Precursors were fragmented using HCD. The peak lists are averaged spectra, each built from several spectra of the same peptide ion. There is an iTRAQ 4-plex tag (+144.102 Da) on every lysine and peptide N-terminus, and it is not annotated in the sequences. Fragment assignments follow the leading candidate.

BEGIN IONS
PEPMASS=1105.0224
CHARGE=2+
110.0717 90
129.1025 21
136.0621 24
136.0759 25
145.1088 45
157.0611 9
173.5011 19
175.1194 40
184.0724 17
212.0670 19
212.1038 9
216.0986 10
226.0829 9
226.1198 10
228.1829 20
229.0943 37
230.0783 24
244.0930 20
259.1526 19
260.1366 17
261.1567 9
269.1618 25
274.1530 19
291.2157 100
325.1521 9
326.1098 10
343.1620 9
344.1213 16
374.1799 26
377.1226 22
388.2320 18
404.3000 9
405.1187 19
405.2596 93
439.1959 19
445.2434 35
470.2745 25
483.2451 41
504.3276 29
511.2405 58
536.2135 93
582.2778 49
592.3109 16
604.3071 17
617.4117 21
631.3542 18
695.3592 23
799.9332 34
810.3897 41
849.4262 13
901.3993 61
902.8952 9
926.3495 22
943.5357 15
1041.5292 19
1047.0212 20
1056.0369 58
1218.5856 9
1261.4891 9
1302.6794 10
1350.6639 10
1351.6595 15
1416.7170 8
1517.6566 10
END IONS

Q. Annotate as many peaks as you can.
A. 291.2157 y1, 405.2596 y2, 504.3276 y3, 617.4117 y4, 260.1366 b1, 374.1799 b2, 511.2405 b3, 582.2778 b4, 695.3592 b5, 810.3897 b6, 902.8952 b14(2+), 388.2320 y2-17, 943.5357 y7-98, 1416.7170 y11-98, 483.2451 a3, 1056.0369 precursor-98(2+), 110.0717 Imm-H, 145.1088 tag ion

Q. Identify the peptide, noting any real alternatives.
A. {"DNHALDTQES(ph)QELVNK": 0.98}

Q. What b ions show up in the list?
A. b1, b2, b3, b4, b5, b6 and b14.

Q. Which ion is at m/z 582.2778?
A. m/z 582.2778 represents b4, namely the first 4 residues (DNHA), charge 1+.

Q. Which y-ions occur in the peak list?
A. y1, y2, y3 and y4.

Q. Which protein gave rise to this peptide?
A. DNA-(apurinic or apyrimidinic site) endonuclease (APE1, O97240), residues 55 to 70.